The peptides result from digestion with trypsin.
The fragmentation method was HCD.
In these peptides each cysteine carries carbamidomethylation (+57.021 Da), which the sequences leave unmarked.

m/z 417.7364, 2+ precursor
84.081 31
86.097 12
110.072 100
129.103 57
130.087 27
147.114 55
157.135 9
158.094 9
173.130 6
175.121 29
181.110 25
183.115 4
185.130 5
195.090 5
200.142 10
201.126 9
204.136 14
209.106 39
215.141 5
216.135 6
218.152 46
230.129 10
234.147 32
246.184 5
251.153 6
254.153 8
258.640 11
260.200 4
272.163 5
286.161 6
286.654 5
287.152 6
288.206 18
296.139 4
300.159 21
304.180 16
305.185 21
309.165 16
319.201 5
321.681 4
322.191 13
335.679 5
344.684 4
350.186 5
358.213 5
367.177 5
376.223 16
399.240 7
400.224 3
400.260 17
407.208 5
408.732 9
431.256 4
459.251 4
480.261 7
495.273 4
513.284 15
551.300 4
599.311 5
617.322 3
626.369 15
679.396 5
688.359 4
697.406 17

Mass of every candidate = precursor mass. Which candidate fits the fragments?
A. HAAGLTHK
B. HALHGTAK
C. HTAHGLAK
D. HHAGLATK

Best fit: B
The b and y ion matches total 7 for A, 16 for B, 7 for C and 6 for D.

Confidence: 0.99
Fragment assignments: K-NH3 immonium 84.081 | L/I immonium 86.097 | H immonium 110.072 | y1-H2O 129.103 | y1-NH3 130.087 | y1 147.114 | int(AL-CO) 157.135 | a2 181.110 | int(AL) 185.130 | int(HG) 195.090 | y2-H2O 200.142 | y2-NH3 201.126 | b2 209.106 | y2 218.152 | b4^2 230.129 | int(LH) 251.153 | b5^2 258.640 | int(HGT) 296.139 | b6-H2O^2 300.159 | b3-H2O 304.180 | b6^2 309.165 | y3 319.201 | b3 322.191 | b7-H2O^2 335.679 | b7^2 344.684 | y4-H2O 358.213 | int(HGTA) 367.177 | y4 376.223 | precursor-H2O^2 408.732 | a4 431.256 | b4 459.251 | y5-H2O 495.273 | y5 513.284 | b6-H2O 599.311 | b6 617.322 | y6 626.369 | y7-H2O 679.396 | b7 688.359 | y7 697.406